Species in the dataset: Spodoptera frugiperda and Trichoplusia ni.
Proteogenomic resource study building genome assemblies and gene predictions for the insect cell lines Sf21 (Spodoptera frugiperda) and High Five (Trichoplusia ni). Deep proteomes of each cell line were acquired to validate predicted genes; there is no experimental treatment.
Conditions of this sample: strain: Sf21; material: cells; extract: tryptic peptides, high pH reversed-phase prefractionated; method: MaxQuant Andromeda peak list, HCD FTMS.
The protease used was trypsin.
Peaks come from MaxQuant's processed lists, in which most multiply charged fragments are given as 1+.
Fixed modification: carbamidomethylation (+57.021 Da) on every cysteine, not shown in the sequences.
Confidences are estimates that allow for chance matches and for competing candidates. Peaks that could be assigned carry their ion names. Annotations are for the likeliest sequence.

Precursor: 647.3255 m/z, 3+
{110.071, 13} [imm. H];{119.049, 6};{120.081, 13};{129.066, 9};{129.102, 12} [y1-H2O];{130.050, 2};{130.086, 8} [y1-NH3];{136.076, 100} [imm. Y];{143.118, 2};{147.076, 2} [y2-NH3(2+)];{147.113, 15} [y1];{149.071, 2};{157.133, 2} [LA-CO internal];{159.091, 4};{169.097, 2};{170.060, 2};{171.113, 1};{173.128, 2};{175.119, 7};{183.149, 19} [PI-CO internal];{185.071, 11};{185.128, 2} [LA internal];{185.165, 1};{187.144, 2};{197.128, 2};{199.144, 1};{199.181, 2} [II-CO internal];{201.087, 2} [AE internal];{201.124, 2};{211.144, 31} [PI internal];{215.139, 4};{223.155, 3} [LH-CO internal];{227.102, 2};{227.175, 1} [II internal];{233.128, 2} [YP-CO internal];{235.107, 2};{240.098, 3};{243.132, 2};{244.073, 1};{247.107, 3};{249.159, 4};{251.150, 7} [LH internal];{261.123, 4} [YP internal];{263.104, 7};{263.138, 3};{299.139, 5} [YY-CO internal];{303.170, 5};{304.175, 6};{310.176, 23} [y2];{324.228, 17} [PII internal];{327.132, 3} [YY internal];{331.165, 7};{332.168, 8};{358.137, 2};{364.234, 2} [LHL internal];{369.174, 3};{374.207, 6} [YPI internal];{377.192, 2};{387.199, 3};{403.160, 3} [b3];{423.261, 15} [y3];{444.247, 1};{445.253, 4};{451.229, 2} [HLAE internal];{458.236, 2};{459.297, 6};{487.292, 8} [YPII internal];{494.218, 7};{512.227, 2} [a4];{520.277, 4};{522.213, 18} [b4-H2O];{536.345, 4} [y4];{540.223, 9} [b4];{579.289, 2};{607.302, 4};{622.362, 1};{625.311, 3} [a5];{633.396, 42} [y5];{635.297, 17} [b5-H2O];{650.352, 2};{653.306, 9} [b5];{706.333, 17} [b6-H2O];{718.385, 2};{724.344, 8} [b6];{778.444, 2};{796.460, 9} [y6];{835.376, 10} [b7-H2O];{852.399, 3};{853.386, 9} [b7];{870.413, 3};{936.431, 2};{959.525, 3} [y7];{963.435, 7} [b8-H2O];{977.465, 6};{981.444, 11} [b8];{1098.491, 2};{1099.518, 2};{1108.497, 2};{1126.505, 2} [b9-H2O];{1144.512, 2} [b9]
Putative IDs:
- ECLHLAEQYYPIIYK	0.99
Modifications: only the fixed ones | Matched intensity: 72% | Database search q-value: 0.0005 | Neutral mass: 1938.955 Da | Order taken from the database: E1-L3